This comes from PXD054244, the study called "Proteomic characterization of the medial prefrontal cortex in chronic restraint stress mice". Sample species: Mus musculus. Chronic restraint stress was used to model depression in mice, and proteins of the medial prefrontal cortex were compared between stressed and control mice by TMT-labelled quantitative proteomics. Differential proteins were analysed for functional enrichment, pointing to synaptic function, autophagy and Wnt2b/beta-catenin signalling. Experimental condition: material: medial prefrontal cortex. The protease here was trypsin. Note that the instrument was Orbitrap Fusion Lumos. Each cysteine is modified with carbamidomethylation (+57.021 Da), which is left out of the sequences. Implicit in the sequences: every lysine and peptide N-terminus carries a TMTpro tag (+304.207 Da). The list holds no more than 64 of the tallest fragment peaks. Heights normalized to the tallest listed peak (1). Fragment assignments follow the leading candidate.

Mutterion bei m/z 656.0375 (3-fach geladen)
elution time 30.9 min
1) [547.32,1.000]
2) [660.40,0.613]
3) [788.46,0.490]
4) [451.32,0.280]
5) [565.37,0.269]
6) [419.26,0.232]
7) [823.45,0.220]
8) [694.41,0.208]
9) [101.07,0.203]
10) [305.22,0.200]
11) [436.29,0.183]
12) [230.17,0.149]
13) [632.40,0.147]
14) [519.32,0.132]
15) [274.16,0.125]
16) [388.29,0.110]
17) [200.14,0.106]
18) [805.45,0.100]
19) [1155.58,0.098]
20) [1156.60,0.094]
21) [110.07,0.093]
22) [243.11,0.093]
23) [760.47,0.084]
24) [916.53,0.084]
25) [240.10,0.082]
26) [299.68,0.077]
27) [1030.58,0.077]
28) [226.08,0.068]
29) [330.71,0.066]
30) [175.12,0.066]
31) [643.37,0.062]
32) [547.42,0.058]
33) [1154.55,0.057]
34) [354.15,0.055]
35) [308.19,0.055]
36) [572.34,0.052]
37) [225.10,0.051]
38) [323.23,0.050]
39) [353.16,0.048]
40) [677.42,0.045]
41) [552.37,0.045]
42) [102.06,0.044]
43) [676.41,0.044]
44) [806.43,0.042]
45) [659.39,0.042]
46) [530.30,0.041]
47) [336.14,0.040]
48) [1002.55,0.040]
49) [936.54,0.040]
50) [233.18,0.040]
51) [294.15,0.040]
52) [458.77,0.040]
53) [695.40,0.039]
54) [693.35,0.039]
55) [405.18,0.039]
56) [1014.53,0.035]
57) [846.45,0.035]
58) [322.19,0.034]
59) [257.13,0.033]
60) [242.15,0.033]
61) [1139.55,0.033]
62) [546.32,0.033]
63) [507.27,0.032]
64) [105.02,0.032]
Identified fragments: 451.32 -> y1 | 565.37 -> y2 | 694.41 -> y3 | 823.45 -> y4 | 936.54 -> y5 | 419.26 -> b1 | 547.32 -> b2 | 660.40 -> b3 | 788.46 -> b4 | 916.53 -> b5 | 1030.58 -> b6 | 805.45 -> y4-18 | 806.43 -> y4-17 | 530.30 -> b2-17 | 643.37 -> b3-17 | 519.32 -> a2 | 632.40 -> a3 | 760.47 -> a4 | 242.15 -> QL internal | 243.11 -> QN internal | 257.13 -> QQ internal | 101.07 -> Imm-Q | 102.06 -> Imm-E | 305.22 -> tag ion
Proposed peptides:
#1 NQLQQNIEENK	almost certain, 99%
Modifications: only the fixed ones
Theoretical neutral mass: 1965.0776 Da
Intensity explained: 66%
Backbone bonds with an ion: 10 of 10
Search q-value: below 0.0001
Protein match: Neurabin-1 (Ppp1r9a, H3BJD6)
Protein positions: 717-727
Organism: Mus musculus
Neutral mass: 1965.091 Da